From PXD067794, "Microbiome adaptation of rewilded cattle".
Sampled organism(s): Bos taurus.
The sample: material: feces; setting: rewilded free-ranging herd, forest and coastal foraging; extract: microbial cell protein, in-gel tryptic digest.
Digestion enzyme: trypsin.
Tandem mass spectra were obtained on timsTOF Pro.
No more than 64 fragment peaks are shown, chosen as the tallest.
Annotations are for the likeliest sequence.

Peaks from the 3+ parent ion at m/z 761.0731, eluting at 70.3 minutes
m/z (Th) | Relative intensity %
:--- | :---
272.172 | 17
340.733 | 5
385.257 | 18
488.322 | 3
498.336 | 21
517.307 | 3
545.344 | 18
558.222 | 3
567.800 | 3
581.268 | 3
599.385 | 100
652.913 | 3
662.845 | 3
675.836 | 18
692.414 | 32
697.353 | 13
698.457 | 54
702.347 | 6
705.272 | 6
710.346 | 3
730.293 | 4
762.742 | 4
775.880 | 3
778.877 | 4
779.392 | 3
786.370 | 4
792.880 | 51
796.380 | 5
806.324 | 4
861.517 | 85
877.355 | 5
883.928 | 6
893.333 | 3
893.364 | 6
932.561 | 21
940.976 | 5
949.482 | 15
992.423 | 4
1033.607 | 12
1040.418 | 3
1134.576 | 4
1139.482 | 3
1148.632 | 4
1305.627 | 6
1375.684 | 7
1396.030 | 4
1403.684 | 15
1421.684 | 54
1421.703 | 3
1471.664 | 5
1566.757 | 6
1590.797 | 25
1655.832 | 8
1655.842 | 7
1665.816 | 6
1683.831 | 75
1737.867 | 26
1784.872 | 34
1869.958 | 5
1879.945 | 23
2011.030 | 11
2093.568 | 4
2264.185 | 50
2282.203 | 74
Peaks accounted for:
272.17 → y2+
385.26 → y3+
498.34 → y4+
599.39 → y5+
698.46 → y6+
861.52 → y7+
932.56 → y8+
1033.61 → y9+
517.31 → y9++
1148.63 → y10+
545.34 → b5+
692.41 → b6+
1403.68 → b13-NH3+
702.35 → b13-NH3++
1566.76 → b14-NH3+
1665.82 → b15-NH3+
883.93 → b16-NH3++
1879.95 → b17-NH3+
488.32 → internal KVFI
Proposed sequence: GKVFIFPEQSDTAYVTLIPR (high)
Monoisotopic mass: 2280.2154 Da
Backbone bonds with an ion: 11 of 19
Source protein: Mucosal pentraxin (MPTX, Q3T166)
Protein's organism: Bos taurus
Residues whose order the peaks leave open: G1-I5, P7-S10, P19-R20